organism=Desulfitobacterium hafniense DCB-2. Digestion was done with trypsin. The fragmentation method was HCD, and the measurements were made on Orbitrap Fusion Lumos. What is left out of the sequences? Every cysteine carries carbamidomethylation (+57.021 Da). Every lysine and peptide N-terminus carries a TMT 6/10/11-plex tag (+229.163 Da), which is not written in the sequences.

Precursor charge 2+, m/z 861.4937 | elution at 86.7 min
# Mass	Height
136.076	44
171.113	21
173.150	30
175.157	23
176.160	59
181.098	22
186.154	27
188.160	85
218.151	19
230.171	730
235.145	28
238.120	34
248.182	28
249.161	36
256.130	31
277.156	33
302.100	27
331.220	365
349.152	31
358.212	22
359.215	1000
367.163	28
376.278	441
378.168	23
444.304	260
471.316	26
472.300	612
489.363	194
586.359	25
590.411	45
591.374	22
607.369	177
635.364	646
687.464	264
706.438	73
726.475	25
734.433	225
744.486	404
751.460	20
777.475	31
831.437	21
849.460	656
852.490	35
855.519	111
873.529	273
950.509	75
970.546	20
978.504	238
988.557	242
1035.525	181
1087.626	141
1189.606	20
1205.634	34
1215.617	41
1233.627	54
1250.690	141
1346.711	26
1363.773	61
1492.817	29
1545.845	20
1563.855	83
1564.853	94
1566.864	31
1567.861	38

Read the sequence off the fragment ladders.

The neutral mass of the precursor (m/z 861.4937, 2+) is 1720.973 Da.

The y ladder begins at 19.018 (water plus a proton) and is read from the C-terminus:
y1 376.278: +357.260 = K(+229.16)
y2 489.363: +113.085 = L/I
y3 590.411: +101.048 = T
y4 687.464: +97.053 = P
y5 744.486: +57.022 = G
y6 873.529: +129.043 = E
y7 988.557: +115.028 = D
y8 1087.626: +99.069 = V
y9 1250.690: +163.064 = Y
y10 1363.773: +113.083 = L/I
End of the y ladder to MH+: 358.21 = E with the terminal +229.16

b ions: N-terminus first, starting mass one proton (1.007):
b1 359.215: +358.208 = E with the terminal +229.16
b2 472.300: +113.085 = L/I
b3 635.364: +163.064 = Y
b4 734.433: +99.069 = V
b5 849.460: +115.027 = D
b6 978.504: +129.044 = E
b7 1035.525: +57.021 = G
b9 1233.627: +198.102 = possibly P + T (order not shown)
b10 1346.711: +113.084 = L/I
Last b ion to MH+ minus water: 357.26 = K(+229.16)

The peptide assignment is EIYVDEGPTLK, for which the calculated mass is 1720.965 Da. Telling L from I takes more than these masses.

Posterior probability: 0.99
Explained peaks:
376.278: y1
489.363: y2
590.411: y3
687.464: y4
744.486: y5
873.529: y6
988.557: y7
1087.626: y8
1250.690: y9
1363.773: y10
359.215: b1
472.300: b2
635.364: b3
734.433: b4
849.460: b5
978.504: b6
1035.525: b7
1233.627: b9
1346.711: b10
726.475: y5-H2O
855.519: y6-H2O
970.546: y7-H2O
1215.617: b9-H2O
331.220: a1
444.304: a2
607.369: a3
706.438: a4
950.509: a6
1205.634: a9
852.490: parent-H2O++
238.120: int GPT-H2O
249.161: int IY-CO
256.130: int GPT
277.156: int IY
302.100: int DEG
378.168: int YVD
136.076: immonium Y
230.171: intact tag